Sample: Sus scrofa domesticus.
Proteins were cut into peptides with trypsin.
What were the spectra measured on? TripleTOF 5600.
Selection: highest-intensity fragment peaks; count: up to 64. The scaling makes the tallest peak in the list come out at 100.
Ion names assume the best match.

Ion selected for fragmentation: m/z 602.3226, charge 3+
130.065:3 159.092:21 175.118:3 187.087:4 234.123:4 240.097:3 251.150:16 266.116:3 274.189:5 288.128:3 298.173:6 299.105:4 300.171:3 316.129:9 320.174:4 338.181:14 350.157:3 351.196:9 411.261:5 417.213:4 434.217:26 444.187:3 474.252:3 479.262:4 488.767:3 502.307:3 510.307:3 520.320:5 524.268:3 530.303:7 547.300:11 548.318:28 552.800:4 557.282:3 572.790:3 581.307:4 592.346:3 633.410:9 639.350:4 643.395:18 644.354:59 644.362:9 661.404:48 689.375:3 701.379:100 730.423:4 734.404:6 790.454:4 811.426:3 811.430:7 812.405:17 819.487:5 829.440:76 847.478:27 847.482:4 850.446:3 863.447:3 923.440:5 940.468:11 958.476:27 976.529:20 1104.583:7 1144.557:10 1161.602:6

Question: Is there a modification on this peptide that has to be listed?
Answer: Modified: yes (carbamidomethylation on C13).

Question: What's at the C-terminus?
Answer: R = arginine.

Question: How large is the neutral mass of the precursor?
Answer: Neutral mass = 3 × (m/z − 1.00728) = 1803.946 Da.

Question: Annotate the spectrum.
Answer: 159.09 immonium W, 175.12 y1, 251.15 b2, 274.19 y2, 300.17 internal IW, 316.13 internal WE, 320.17 b3-H2O, 338.18 b3, 351.20 y6^2, 411.26 internal SPLI, 434.22 y3, 444.19 internal WEQ, 488.77 b8^2, 510.31 internal PLIW, 530.30 b5-H2O, 547.30 y4, 548.32 b5, 552.80 b9^2, 572.79 y9^2, 581.31 b10^2, 633.41 a6, 639.35 internal PLIWE, 643.40 b6-H2O, 644.35 y5, 661.40 b6, 701.38 y6, 734.40 y12^2, 812.41 y7-NH3, 819.49 a7, 829.44 y7, 847.48 b7, 940.47 y8-H2O, 958.48 y8, 976.53 b8, 1104.58 b9, 1144.56 y9, 1161.60 b10

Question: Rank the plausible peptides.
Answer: LHSPLIWEQGPLC(+57.02)VR [confident]

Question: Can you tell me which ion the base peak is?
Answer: m/z 701.379 is identified as y6, representing the last 6 residues (GPLCVR), charge 1+.

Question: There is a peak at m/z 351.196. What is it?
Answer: Peak m/z 351.196 -> y6^2: the last 6 residues (GPLCVR), charge 2+.

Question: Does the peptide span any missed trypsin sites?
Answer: The peptide contains none.